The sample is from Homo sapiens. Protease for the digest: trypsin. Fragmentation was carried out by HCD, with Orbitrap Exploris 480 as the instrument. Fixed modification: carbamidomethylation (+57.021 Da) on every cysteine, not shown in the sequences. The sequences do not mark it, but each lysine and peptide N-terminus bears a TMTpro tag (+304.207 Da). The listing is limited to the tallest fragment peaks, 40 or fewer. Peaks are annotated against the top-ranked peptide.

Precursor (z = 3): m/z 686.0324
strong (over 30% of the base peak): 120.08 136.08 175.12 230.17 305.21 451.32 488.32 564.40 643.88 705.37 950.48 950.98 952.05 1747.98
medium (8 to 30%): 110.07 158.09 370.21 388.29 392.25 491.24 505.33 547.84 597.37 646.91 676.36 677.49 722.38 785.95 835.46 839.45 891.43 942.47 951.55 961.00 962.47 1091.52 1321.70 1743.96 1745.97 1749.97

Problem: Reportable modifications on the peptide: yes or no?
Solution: Nope.

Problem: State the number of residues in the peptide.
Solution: A total of 15 residues.

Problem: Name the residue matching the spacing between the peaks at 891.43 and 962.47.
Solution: A gap of 71.04 fits alanine (A), residue mass 71.04.

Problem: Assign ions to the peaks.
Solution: 175.12 [y1 +R]; 491.24 [y4 +GQM]; 705.37 [y6 +TI]; 891.43 [y8 +AD]; 962.47 [y9 +A]; 1091.52 [y10 +E]; 370.21 [b3++ +YRD]; 676.36 [b9++]; 158.09 [y1-NH3]; 722.38 [b3-NH3]; 835.46 [b4-NH3]; 136.08 [imm(Y)]; 305.21 [intact tag]

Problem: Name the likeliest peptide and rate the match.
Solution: YRDLIEAADTIGQMR [0.99]

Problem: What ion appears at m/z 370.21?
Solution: What appears at m/z 370.21 is b3++, namely the first 3 residues (YRD), charge 2+.

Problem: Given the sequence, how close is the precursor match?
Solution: Error in ppm: +0.5 (calculated m/z 686.0321).

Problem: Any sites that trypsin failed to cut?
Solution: 1 left uncut: after R2.